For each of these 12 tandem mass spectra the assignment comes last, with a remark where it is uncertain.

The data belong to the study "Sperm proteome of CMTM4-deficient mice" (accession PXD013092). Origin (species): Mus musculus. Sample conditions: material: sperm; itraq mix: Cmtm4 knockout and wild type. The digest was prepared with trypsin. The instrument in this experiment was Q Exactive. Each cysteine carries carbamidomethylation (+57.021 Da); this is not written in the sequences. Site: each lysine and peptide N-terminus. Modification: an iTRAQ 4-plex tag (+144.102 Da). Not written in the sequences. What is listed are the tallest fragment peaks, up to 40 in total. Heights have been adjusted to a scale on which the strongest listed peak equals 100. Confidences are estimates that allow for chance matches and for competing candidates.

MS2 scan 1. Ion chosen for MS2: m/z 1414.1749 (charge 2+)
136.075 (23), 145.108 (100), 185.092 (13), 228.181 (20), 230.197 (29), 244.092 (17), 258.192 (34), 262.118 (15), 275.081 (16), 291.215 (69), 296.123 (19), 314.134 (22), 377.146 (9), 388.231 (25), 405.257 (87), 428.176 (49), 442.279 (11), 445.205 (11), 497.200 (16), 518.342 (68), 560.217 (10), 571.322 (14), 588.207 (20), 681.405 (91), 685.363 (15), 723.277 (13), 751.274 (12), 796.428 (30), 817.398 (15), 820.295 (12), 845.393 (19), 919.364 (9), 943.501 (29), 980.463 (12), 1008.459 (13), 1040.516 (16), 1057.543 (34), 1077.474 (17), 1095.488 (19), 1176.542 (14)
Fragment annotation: 136.08: immonium Y; 145.11: tag ion; 185.09: internal PS; 230.20: a1; 244.09: internal EN; 258.19: b1; 262.12: internal NF; 275.08: internal NC; 291.22: y1; 296.12: internal PSE-H2O; 314.13: internal PSE; 377.15: internal NFD; 388.23: y2-NH3; 405.26: y2; 428.18: internal PSEN; 442.28: b3; 518.34: y3; 571.32: b4; 588.21: internal PSENC; 681.41: y4; 685.36: b5; 751.27: internal PSENCY; 796.43: y5; 817.40: y12²⁺; 845.39: b6; 943.50: y6; 980.46: a7; 1008.46: b7; 1040.52: y7-NH3; 1057.54: y7; 1077.47: b8-H2O; 1095.49: b8; 1176.54: b9-H2O
Top candidate: IPSENCYSVYADQVNFDYLNK [very high]

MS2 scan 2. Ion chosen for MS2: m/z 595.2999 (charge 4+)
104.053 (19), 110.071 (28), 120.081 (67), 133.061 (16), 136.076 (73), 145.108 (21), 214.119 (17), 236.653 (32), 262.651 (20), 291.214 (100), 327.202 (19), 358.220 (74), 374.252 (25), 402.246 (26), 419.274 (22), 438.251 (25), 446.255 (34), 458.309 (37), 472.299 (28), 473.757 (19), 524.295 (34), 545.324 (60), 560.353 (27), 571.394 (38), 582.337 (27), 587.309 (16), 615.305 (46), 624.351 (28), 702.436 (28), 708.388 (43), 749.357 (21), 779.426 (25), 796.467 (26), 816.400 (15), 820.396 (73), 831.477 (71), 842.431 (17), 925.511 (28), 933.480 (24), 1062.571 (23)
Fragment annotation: 104.05: immonium M; 136.08: immonium Y; 145.11: tag ion; 291.21: y1; 374.25: y2-CH4SO; 438.25: y2; 446.26: b3; 545.32: b4; 560.35: y4-CH4SO; 624.35: y4; 708.39: b5; 779.43: b6
Top candidate: GLMVYANQVASDMMVSVM(ox)K [high]

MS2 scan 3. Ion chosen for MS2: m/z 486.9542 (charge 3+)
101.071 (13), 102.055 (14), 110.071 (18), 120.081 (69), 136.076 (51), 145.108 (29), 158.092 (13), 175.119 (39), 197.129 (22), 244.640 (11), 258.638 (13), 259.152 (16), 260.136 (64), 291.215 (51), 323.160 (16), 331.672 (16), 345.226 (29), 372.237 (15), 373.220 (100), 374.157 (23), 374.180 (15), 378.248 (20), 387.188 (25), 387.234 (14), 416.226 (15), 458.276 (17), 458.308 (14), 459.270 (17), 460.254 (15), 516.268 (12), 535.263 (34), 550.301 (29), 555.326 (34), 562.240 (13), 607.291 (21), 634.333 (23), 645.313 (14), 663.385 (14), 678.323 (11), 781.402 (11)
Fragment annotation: 101.07: immonium Q; 102.06: immonium E; 136.08: immonium Y; 145.11: tag ion; 158.09: y1-NH3; 175.12: y1; 387.23: b2; 458.28: y4; 550.30: b3; 555.33: y5; 663.39: b4
Top candidate: LEYLQIPPVSR [very high]

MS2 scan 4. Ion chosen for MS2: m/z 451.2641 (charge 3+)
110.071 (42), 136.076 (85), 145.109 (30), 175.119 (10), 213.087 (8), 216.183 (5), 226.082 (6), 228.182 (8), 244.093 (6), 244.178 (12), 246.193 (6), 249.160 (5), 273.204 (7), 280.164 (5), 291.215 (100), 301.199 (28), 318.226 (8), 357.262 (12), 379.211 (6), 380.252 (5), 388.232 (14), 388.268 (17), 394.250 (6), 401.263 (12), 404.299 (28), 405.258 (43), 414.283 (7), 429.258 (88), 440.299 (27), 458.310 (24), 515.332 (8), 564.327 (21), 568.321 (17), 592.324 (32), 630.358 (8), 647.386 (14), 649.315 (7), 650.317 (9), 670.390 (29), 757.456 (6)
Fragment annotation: 136.08: immonium Y; 145.11: tag ion; 226.08: internal NE-H2O; 244.09: internal NE; 273.20: a2; 291.22: y1; 301.20: b2; 401.26: a3; 404.30: y2; 429.26: b3; 515.33: y3-H2O; 564.33: a4; 592.32: b4; 630.36: y4-NH3; 647.39: y4
Top candidate: GVQYLNEIK [very high]

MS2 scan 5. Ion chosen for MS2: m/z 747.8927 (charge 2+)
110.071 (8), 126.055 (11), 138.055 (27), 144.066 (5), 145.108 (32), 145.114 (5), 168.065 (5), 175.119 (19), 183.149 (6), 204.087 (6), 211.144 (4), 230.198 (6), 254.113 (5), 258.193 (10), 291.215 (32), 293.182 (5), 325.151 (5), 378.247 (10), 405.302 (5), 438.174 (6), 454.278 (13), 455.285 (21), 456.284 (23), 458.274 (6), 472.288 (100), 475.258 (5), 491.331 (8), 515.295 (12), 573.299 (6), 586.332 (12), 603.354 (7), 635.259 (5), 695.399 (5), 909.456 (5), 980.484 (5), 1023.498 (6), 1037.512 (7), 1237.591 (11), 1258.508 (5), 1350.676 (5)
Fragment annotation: 110.07: immonium H; 145.11: tag ion; 175.12: y1; 183.15: internal PL-CO; 211.14: internal PL; 230.20: a1; 258.19: b1; 438.17: internal HQGD; 454.28: y4-H2O; 458.27: b3; 472.29: y4; 515.30: b4; 586.33: b5; 909.46: y8; 980.48: y9; 1023.50: b9; 1037.51: y10; 1237.59: y12
Top candidate: IAEGAHQGDPLSR [very high]

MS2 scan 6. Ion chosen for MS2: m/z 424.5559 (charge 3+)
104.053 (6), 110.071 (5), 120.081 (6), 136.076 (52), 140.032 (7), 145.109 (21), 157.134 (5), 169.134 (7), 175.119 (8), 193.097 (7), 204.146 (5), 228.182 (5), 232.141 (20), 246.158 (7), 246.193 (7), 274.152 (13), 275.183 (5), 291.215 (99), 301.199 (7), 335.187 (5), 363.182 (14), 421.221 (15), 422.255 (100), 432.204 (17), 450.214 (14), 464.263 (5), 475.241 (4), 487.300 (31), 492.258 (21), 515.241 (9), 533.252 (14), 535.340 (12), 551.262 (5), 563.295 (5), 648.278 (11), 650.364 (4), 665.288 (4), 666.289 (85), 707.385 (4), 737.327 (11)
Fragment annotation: 104.05: immonium M; 145.11: tag ion; 204.15: a1; 232.14: b1; 291.22: y1; 335.19: a2; 363.18: b2; 422.26: y2; 432.20: b3-H2O; 450.21: b3; 533.25: b4-H2O; 535.34: y3; 551.26: b4; 648.28: b5-H2O; 666.29: b5; 737.33: b6
Top candidate: SMSTDALMK [very high]

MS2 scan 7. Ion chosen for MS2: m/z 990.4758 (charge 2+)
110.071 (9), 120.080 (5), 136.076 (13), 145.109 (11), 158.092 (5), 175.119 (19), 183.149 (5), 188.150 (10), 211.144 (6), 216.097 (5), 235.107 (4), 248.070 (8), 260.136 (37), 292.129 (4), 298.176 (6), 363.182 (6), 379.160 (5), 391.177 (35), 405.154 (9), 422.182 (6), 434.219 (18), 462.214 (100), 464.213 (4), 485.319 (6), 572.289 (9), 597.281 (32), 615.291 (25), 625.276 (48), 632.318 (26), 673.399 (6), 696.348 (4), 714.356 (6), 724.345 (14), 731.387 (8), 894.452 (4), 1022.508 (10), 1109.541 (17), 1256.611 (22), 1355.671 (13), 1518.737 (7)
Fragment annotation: 120.08: immonium F; 136.08: immonium Y; 145.11: tag ion; 158.09: y1-NH3; 175.12: y1; 183.15: internal PL-CO; 211.14: internal PL; 216.10: internal SGA; 235.11: internal AY; 248.07: internal SC; 260.14: b1; 292.13: internal FSG; 298.18: internal PLS; 363.18: a2; 379.16: internal SGAY; 391.18: b2; 405.15: y3-NH3; 422.18: y3; 434.22: a3; 462.21: b3; 597.28: a4; 615.29: y5-NH3; 625.28: b4; 632.32: y5; 696.35: a5; 714.36: y6-NH3; 724.35: b5; 731.39: y6; 894.45: y7; 1022.51: y9; 1109.54: y10; 1256.61: y11; 1355.67: y12; 1518.74: y13
Top candidate: DMAYVFSGAYVPLSCR [very high]

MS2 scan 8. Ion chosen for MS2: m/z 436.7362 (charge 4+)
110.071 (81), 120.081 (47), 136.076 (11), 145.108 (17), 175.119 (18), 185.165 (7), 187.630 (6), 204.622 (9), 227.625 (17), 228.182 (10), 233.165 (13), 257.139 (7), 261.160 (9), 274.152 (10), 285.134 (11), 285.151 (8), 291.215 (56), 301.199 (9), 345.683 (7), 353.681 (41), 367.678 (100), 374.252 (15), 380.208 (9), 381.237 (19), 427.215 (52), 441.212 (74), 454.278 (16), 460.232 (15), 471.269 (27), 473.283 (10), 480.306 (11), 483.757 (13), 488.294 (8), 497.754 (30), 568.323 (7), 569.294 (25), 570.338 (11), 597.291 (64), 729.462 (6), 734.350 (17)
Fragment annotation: 110.07: immonium H; 120.08: immonium F; 145.11: tag ion; 233.17: internal FL-CO; 257.14: internal HF-CO; 261.16: internal FL; 274.15: b1; 285.13: internal HF; 291.22: y1; 367.68: b4²⁺; 374.25: y2-CH4SO; 441.21: b5²⁺; 460.23: b2; 488.29: y3-CH4SO; 497.75: b6²⁺; 569.29: a3; 597.29: b3; 734.35: b4
Top candidate: EWHHFLVVNM(ox)K [very high]

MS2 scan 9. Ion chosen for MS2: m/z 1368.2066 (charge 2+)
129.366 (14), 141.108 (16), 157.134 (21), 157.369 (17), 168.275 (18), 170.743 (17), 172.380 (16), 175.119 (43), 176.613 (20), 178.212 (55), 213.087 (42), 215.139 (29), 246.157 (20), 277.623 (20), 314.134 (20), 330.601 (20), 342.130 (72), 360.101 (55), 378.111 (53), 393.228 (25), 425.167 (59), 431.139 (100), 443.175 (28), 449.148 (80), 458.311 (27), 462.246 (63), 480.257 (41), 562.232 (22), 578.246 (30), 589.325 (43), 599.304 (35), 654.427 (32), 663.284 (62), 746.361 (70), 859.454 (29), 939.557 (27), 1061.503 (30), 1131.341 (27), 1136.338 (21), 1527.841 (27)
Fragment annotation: 175.12: y1; 246.16: b1; 393.23: b2; 458.31: y4; 462.25: b3-H2O; 480.26: b3; 599.30: b4-H2O; 654.43: y6; 746.36: b5; 859.45: b6; 939.56: y9; 1061.50: b8; 1527.84: y15
Top candidate: TFSHELSDFGLESTTGEVPVVAIR [high]

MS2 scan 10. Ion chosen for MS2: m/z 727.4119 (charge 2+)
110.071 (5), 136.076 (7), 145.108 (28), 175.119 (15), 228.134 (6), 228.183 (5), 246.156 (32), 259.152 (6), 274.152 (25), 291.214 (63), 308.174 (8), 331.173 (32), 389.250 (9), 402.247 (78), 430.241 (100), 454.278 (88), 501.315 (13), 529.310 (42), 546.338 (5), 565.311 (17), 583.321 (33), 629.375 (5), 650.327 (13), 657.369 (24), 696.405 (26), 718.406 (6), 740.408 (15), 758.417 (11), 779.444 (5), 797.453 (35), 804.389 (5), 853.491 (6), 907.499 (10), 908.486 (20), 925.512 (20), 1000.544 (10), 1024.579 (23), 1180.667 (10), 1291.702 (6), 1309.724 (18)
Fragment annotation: 136.08: immonium Y; 145.11: tag ion; 228.13: internal VQ; 246.16: a1; 274.15: b1; 291.21: y1; 331.17: b2; 402.25: a3; 430.24: b3; 454.28: y2; 501.32: a4; 529.31: b4; 565.31: y3-H2O; 583.32: y3; 629.38: a5; 657.37: b5; 696.41: y4; 718.41: precursor-H2O²⁺; 740.41: b6-H2O; 758.42: b6; 779.44: y5-H2O; 797.45: y5; 853.49: b7-H2O; 907.50: y6-H2O; 908.49: y6-NH3; 925.51: y6; 1000.54: b8; 1024.58: y7; 1180.67: y9
Top candidate: EGVVQTLEYK [very high]

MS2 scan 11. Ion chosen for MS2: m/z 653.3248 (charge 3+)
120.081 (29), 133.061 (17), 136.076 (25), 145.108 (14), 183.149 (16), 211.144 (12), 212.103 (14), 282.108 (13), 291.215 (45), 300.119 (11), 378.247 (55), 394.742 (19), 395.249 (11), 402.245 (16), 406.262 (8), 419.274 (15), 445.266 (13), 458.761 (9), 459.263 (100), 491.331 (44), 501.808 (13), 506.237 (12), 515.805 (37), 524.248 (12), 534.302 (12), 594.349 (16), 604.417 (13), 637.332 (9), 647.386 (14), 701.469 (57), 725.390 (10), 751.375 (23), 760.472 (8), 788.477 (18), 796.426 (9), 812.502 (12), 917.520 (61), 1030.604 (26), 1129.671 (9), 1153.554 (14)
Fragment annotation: 120.08: immonium F; 133.06: y1; 145.11: tag ion; 395.25: b2; 594.35: b4; 725.39: b5; 796.43: b6; 1153.55: b9
Top candidate: HIAQMANQDPDSILFN [high]

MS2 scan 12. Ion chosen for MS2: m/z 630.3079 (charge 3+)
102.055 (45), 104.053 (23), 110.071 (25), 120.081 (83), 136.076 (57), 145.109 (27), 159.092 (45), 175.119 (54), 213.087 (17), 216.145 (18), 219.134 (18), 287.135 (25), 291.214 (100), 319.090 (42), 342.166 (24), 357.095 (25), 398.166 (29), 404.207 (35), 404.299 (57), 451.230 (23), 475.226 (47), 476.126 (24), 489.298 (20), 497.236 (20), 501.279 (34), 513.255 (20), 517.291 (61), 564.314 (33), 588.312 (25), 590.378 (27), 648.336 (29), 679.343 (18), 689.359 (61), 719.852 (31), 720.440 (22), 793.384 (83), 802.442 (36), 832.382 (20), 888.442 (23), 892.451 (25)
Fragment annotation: 102.06: immonium E; 104.05: immonium M; 110.07: immonium H; 145.11: tag ion; 216.15: b1; 219.13: y2; 513.26: b8²⁺; 719.85: b12²⁺; 793.38: y7; 888.44: b7
Top candidate: AISDELDHALNDMTSI [moderate]